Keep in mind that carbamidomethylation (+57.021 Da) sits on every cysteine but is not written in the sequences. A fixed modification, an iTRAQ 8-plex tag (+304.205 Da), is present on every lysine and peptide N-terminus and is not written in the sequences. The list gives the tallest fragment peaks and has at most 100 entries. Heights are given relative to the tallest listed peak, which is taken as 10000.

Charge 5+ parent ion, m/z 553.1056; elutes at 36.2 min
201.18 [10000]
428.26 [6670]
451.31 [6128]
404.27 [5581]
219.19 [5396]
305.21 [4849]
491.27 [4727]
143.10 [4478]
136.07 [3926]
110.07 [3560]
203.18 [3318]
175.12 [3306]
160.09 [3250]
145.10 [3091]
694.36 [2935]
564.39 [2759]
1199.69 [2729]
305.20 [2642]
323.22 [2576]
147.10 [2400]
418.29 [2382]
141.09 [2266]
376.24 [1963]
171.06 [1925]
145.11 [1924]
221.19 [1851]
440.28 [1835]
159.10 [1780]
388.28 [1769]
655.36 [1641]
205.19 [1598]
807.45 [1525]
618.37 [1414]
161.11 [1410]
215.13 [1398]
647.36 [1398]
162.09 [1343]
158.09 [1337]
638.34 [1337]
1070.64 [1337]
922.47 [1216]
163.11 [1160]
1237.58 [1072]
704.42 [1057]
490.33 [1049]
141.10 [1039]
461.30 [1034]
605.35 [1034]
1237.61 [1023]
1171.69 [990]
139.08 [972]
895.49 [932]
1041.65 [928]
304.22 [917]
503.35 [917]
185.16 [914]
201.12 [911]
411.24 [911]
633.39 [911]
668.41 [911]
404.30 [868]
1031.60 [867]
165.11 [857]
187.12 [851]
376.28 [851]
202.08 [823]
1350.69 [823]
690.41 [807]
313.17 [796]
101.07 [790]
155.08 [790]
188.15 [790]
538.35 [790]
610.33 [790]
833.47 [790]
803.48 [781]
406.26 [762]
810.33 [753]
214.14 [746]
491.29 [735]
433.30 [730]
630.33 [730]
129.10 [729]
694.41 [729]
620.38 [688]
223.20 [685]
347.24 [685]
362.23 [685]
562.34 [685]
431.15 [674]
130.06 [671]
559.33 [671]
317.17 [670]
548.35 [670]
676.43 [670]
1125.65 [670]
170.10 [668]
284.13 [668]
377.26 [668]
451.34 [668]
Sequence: ADFKELVLSNNDLHEPGVR
Probability correct: 99%
Modifications: only the fixed ones
Chemical formula: C108[13C]14H197N33[15N]2O37
Mass error: -3.8 ppm
Explained intensity: 20%
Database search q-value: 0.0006
Species: Mus musculus
Precursor neutral mass: 2760.492 Da
Order not fixed by the main ion series: L6-V7, S9-N11, H14-E15, P16-V18
Fragment annotation:
158.09 y1-NH3
175.12 y1
376.24 b1
411.24 y4-NH3
428.26 y4
491.27 b2
638.34 b3
694.36 y6
807.45 y7
922.47 y8
1070.64 b4
1171.69 a5
1199.69 b5
1237.58 y11
1350.69 y12

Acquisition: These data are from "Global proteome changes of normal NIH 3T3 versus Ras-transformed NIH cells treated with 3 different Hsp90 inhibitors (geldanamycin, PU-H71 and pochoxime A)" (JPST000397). In terms of species, the sample is from Mus musculus. An isogenic pair of normal and Ras-transformed NIH-3T3 mouse fibroblasts was used to test how three chemically different Hsp90 inhibitors (geldanamycin, PU-H71, pochoxime A) change the proteome, and whether transformed cells are more sensitive. Cells were treated at IC25 doses or with DMSO for 24 h, and the eight conditions were multiplexed with iTRAQ 8-plex in three biological experiments, each fractionated before LC-MS/MS. Sample conditions: material: cultured fibroblast cells; time: 24 h treatment; medium: DMEM with 10% fetal bovine serum; mixed in run: normal NIH-3T3 and Ras-transformed NIH-3T3 cells treated with vehicle (DMSO), geldanamycin, PU-H71 or pochoxime A. The protein sample was treated with trypsin for digestion. Note that the instrument was TripleTOF 5600.